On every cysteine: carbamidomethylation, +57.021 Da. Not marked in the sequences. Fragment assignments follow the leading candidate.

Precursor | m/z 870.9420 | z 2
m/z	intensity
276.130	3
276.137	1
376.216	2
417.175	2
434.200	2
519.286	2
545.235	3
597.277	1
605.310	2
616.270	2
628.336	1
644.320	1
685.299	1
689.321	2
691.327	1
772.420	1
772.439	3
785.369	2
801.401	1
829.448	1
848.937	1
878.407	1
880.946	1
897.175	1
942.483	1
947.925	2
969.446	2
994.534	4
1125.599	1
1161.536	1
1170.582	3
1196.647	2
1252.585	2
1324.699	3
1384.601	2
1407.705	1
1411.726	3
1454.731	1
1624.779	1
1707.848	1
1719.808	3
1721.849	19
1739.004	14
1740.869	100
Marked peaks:
y3	376.216
y11	1196.647
y12	1324.699
b3	417.175
b4	545.235
b11	1252.585
p	1740.869
ID: TEWQPSPTDIPLQKT [medium, 65%]
Precursor neutral mass: 1739.869 Da

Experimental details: The sample analysed here came from Mus musculus. Sample details: material: bone marrow myeloma cells; treatment: immunoprecipitation with anti-YBX1 antibody; extract: YBX1 immunoprecipitate, in-gel trypsin digest. The digestion used trypsin. The peptide ions were fragmented by CID; the mass spectrometer was Q Exactive HF.